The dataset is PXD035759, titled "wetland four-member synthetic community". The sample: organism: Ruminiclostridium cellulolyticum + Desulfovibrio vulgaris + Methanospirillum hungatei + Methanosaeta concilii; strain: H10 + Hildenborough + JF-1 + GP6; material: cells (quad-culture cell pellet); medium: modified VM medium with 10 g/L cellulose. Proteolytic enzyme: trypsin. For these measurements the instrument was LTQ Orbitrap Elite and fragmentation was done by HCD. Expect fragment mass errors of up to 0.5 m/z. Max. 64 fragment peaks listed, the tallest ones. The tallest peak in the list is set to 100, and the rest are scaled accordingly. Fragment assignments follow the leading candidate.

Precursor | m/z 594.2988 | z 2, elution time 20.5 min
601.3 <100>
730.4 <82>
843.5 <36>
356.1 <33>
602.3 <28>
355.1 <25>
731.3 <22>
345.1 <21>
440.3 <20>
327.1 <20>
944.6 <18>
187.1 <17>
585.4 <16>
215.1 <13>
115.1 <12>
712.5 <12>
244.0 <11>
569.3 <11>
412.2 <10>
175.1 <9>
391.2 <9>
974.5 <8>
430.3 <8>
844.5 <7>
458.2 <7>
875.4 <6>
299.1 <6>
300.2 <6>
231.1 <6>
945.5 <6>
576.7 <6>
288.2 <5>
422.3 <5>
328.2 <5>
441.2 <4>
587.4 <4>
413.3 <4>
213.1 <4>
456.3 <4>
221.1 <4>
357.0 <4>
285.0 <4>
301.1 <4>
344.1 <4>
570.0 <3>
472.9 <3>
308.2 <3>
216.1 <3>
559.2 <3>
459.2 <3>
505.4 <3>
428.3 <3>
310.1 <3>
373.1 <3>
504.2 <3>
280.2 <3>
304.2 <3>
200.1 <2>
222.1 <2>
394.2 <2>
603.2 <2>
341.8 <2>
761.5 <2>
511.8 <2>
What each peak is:
175.1 y1
304.2 y2
391.2 y3
504.2 y4
601.3 y5
730.4 y6
843.5 y7
422.3 y7++
944.6 y8
115.1 b2
244.0 b3
345.1 b4
458.2 b5
587.4 b6
373.1 y3-H2O
712.5 y6-H2O
327.1 b4-H2O
440.3 b5-H2O
569.3 b6-H2O
430.3 a5
585.4 parent-H2O++
441.2 b5-H2O iso1
459.2 b5 iso1
602.3 y5 iso1
731.3 y6 iso1
844.5 y7 iso1
945.5 y8 iso1
Possible identities:
- GGETIEPLSER: near certain, 99%
Theoretical neutral mass: 1186.5830 Da
Precursor mass error: +0.1 ppm
Bond coverage: 9 of 10
Source protein: DNA-directed RNA polymerase subunit beta' (rpoC, B8I5N3)
Organism: Ruminiclostridium cellulolyticum